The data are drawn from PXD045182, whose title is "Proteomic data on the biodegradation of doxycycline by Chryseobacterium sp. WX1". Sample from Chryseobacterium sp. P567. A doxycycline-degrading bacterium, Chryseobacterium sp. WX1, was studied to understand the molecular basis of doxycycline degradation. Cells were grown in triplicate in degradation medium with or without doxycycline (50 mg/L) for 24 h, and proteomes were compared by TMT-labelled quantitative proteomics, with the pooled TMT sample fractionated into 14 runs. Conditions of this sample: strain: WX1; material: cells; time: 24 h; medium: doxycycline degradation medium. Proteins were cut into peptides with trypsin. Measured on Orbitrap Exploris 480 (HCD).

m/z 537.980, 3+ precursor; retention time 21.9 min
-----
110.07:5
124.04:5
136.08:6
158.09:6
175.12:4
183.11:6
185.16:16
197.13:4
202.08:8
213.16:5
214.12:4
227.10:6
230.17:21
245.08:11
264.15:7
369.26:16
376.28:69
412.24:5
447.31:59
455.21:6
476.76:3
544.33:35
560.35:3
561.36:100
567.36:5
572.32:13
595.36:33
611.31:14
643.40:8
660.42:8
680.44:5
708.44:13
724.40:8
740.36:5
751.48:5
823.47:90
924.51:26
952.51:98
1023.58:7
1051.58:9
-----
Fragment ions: y1 +K[+229.1629] at 376.28 | y2 +A at 447.31 | y3 +N at 561.36 | y4 +V at 660.42 | b2 +VI at 213.16 | b3 +R at 369.26 | b5 +PE at 595.36 | b6 +I at 708.44 | b7 +D at 823.47 | b7 2+ at 412.24 | b8 +E at 952.51 | b8 2+ at 476.76 | b9 +V at 1051.58 | y3-NH3 at 544.33 | y4-NH3 at 643.40 | a2 at 185.16 | a5 at 567.36 | a6 at 680.44 | a8 at 924.51 | a9 at 1023.58 | internal-VN at 214.12 | internal-PE at 227.10 | internal-DE at 245.08 | internal-PEID at 455.21 | tag ion at 230.17
Leading candidate: VIRPEIDEVNAK[+229.1629]
Conf.: 99%
PTMs: a TMT 6/10/11-plex tag on K12
Monoisotopic mass: 1610.9195 Da
Cleavages seen: 9 of 11